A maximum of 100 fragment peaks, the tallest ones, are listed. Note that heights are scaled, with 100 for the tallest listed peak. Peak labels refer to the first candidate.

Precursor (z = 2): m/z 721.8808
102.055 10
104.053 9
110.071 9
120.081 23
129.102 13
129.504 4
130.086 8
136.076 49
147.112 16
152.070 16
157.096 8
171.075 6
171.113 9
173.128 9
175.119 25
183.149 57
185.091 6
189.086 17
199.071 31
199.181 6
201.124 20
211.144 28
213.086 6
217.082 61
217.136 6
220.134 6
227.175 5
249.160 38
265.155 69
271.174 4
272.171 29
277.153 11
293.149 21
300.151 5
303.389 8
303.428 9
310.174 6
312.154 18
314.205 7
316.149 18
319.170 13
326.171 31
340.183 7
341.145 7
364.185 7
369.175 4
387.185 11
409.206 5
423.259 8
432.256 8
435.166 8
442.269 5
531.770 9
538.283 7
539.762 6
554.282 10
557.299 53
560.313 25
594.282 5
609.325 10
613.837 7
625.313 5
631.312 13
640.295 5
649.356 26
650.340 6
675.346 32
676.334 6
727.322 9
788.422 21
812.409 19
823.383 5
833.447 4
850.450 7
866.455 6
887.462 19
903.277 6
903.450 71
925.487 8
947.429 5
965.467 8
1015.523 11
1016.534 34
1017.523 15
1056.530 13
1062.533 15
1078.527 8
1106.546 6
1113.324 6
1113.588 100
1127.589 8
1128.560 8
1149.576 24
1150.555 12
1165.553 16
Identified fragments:
102.055	a1
175.119	y1
189.086	a2
199.071	b2-H2O
217.082	b2
312.154	b3-H2O
319.170	y3
326.171	internal PID
409.206	b4-H2O
432.256	y4
554.282	internal PIDID
557.299	y10^2+
560.313	y5
613.837	y11^2+
675.346	y6
788.422	y7
903.450	y8
1016.534	y9
1113.588	y10
Proposed peptides: {"ESLPIDIDQLSGR": "99%"}
Modified residues: none | Formula: C61H103N17O23 | Calculated mass: 1441.7413 Da | Matched intensity: 38% | Bond coverage: 10 of 12 | Neutral mass: 1441.747 Da
Apparently also in the isolation window: SEVAMLYPELYK/2 at m/z 721.86, with y1 147.112, y2 310.174, b3 316.149, b4 387.185, y3 423.259, b6 631.312, y5 649.356

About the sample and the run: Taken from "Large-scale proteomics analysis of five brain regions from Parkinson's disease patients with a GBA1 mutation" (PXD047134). Species of origin: Homo sapiens. Recorded for this sample: material: brain tissue; clinical group: idiopathic Parkinson's disease. Protease: trypsin. The mass spectrometer used was Q Exactive HF, with HCD as the fragmentation method.